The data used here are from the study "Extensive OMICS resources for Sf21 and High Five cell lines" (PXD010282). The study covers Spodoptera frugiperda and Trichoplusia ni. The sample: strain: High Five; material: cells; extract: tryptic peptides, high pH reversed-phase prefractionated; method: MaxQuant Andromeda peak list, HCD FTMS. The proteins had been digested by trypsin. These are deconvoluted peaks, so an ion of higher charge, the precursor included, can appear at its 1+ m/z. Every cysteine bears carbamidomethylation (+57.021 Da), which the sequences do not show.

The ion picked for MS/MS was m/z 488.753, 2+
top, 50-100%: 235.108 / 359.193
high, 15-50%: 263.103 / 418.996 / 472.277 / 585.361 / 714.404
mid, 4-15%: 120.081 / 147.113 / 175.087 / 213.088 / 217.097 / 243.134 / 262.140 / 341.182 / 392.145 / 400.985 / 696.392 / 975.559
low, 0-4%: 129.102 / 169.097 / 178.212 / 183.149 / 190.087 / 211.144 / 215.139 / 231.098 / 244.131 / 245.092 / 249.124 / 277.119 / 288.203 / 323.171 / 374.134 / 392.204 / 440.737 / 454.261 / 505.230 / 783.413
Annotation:
y1 +K 147.113
y2 +D 262.140
y3 +P 359.193
y4 +L 472.277
y5 +L 585.361
y6 +E 714.404
b2 +DF 263.103
b3 +E 392.145
b4 +L 505.230
y1-H2O 129.102
y2-H2O 244.131
y3-H2O 341.182
y6-H2O 696.392
b2-H2O 245.092
b3-H2O 374.134
a2 235.108
int. LP-CO 183.149
int. LP 211.144
int. PD 213.088
int. EL-CO 215.139
int. EL 243.134
int. FE-CO 249.124
int. FE 277.119
imm. F 120.081
Leading candidate: DFELLPDK (firm, 99%)
Elemental formula: C45H69N9O15
Calculated monoisotopic mass: 975.4913 Da
From protein: ubiquitinyl hydrolase 1 (LOC113503194, A0A7E5WL47)
Residues the ladder does not order: D1-F2